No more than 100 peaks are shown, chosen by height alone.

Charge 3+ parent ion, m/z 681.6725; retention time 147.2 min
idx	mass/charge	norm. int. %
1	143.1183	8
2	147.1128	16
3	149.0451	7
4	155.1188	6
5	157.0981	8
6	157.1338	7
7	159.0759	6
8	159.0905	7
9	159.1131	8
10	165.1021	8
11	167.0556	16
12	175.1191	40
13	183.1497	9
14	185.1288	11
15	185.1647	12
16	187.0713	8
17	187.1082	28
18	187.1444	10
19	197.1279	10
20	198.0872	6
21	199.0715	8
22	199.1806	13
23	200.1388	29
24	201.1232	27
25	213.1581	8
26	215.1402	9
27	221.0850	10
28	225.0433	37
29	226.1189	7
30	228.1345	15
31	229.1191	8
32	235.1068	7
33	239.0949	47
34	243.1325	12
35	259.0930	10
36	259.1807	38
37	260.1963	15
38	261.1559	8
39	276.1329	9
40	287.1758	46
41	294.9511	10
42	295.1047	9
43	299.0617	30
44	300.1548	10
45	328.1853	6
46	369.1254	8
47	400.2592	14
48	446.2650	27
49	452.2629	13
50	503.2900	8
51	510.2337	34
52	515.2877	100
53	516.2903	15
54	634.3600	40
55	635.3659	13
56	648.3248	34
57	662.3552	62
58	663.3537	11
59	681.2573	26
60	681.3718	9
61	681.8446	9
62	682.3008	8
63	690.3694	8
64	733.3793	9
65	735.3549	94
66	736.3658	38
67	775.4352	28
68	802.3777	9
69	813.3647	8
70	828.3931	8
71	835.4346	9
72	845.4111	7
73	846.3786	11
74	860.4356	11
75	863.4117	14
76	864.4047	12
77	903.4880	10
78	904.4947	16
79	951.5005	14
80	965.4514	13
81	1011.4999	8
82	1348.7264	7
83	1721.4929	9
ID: (+26.02)-LFLDFLEEFQSSDGEIK [90%]
Modifications: an acetaldehyde adduct on the N-terminus; Monoisotopic mass: 2041.9884 Da; Precursor mass error: +3.5 ppm; Share of listed intensity explained: 49%; Measured neutral mass: 2041.996 Da
Annotated peaks: y1 at 147.11 | y2 at 260.20 | y4 at 446.27 | y6 at 648.32 | y7 at 735.35 | y8 at 863.41 | b2 at 287.18 | b3 at 400.26 | b4 at 515.29 | b5 at 662.36 | b6 at 775.44 | b7 at 904.49 | y8-H2O at 845.41 | y8-NH3 at 846.38 | y14-H2O 2+ at 813.36 | a2 at 259.18 | a5 at 634.36 | GE-CO internal at 159.08 | GE internal at 187.07 | LD-CO internal at 201.12 | LE-CO internal at 215.14 | LD internal at 229.12 | LE internal at 243.13 | EE internal at 259.09 | FQ internal at 276.13 | GEI internal at 300.15 | b4 iso1 at 516.29 | a5 iso1 at 635.37 | b5 iso1 at 663.35

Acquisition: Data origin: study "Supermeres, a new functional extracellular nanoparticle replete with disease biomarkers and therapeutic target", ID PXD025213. The analysed material came from Homo sapiens. The proteins underwent trypsin digestion. The peptide ions were fragmented by HCD; the mass spectrometer was Q Exactive Plus.